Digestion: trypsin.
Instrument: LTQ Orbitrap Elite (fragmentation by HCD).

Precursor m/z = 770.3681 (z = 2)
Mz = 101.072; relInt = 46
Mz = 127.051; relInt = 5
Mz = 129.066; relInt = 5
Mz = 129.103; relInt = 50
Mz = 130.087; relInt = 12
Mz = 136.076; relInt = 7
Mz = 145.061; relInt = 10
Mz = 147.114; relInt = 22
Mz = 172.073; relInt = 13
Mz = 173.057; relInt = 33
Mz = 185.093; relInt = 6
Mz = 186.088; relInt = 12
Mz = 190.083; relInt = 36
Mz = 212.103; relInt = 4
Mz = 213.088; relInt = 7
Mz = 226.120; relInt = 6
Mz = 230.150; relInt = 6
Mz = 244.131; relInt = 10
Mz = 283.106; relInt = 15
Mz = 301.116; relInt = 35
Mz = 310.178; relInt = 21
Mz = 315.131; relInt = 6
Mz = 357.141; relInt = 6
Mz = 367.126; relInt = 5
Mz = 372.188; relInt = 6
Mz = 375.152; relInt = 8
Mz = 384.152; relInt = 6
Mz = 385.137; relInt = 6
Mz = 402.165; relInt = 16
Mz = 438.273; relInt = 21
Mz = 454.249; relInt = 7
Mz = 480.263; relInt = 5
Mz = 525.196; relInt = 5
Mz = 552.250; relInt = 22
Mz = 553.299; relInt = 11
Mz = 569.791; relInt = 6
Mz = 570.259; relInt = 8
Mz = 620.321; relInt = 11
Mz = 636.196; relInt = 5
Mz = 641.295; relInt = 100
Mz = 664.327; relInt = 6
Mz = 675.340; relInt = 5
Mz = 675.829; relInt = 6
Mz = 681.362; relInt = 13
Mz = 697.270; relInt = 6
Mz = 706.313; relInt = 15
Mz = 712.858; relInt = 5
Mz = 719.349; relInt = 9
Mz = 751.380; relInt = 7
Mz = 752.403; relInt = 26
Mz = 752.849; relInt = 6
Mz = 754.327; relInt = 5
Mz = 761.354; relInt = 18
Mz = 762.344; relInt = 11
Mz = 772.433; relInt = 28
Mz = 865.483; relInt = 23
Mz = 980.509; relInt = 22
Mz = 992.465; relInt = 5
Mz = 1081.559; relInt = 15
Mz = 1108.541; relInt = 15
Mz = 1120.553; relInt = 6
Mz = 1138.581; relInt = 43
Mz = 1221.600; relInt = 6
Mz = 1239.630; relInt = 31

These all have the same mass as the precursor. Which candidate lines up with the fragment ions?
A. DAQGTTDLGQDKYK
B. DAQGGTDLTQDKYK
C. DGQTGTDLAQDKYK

Final answer: C, DGQTGTDLAQDKYK. Matched b and y ions: 7 for A, 7 for B and 17 for C.

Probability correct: 90%
Labelled peaks: 101.072 (imm. Q) | 129.103 (y1-H2O) | 130.087 (y1-NH3) | 136.076 (imm. Y) | 145.061 (a2) | 147.114 (y1) | 173.057 (b2) | 186.088 (int. GQ) | 244.131 (int. DK) | 283.106 (b3-H2O) | 301.116 (b3) | 310.178 (y2) | 315.131 (int. AQD) | 372.188 (int. QDK) | 375.152 (int. TGTD) | 384.152 (b4-H2O) | 385.137 (b4-NH3) | 402.165 (b4) | 438.273 (y3) | 553.299 (y4) | 569.791 (y10^2) | 620.321 (y11^2) | 675.340 (y12-H2O^2) | 675.829 (y12-NH3^2) | 681.362 (y5) | 712.858 (y13^2) | 752.403 (y6) | 865.483 (y7) | 980.509 (y8) | 1081.559 (y9) | 1138.581 (y10) | 1239.630 (y11)